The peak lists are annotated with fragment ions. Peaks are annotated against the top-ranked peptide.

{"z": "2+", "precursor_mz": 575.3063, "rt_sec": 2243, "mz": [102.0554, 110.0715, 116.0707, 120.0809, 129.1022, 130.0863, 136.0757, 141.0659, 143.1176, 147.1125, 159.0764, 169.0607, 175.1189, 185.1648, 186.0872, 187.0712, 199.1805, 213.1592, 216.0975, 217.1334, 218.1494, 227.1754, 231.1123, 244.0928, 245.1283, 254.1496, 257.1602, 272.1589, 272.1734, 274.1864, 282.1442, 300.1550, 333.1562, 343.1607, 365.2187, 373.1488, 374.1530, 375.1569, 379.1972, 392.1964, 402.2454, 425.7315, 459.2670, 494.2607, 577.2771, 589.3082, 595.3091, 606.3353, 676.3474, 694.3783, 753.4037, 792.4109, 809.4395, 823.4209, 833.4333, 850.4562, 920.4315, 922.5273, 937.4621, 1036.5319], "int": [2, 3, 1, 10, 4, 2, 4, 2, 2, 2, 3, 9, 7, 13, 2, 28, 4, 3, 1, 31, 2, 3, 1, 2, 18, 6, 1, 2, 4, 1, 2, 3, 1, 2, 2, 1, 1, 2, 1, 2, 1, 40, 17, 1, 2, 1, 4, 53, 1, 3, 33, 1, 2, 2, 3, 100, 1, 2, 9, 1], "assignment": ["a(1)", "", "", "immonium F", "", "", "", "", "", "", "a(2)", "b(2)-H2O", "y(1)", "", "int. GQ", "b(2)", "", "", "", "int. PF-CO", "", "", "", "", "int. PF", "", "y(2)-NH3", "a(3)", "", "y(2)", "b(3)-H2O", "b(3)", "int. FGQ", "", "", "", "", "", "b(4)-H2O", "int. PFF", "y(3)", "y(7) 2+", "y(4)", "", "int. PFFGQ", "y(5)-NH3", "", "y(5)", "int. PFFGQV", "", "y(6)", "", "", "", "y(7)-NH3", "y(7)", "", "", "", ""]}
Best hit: Q(deam)GIPFFGQVR - very high, 99%
PTMs: deamidation on Q1; Molecular formula: C54H80N14O14; Intensity explained: 80%; Organism: Homo sapiens; Measured neutral mass: 1148.598 Da

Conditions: The sample was obtained from Homo sapiens. The sample was digested using trypsin. Fragmentation was carried out by HCD.